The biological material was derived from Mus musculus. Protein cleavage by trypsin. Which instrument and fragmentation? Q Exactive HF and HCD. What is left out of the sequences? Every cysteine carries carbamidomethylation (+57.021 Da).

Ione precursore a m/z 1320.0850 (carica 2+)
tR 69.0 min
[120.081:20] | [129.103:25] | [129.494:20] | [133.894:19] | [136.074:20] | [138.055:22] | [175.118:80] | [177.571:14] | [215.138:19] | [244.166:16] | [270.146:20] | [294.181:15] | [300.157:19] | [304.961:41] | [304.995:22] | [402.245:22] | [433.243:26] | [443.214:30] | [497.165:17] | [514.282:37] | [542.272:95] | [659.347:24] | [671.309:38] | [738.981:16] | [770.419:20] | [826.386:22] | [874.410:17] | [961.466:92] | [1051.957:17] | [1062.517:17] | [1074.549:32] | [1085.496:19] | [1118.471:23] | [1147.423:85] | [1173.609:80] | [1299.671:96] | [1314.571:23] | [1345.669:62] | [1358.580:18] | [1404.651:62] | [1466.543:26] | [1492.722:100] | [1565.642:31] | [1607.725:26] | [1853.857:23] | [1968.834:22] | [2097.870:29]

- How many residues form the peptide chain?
  Length: 23 residues.

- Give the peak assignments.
  175.118 = y1 +R, 402.245 = y3 +IN, 659.347 = y5 +QE, 961.466 = y8 +SSQ, 1074.549 = y9 +I, 1173.609 = y10 +V, 1345.669 = y12 +GD, 1492.722 = y13 +F, 1853.857 = y16 +DMD, 1968.834 = y17 +D, 2097.870 = y18 +E, 542.272 = b5, 671.309 = b6 +E, 1147.423 = b10, 1466.543 = b13 +FGD, 1565.642 = b14 +V, 120.081 = immonium F

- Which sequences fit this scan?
  VSAFHEDDMDFGDVISSQQEINR (almost certain, 99%)

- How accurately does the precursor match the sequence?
  Theoretical m/z = 1320.0876, thus error = -1.9 ppm.

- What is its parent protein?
  Thyroid hormone receptor interactor 11 (Trip11, B2RY51), residues 155 to 177.

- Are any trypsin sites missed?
  There are none.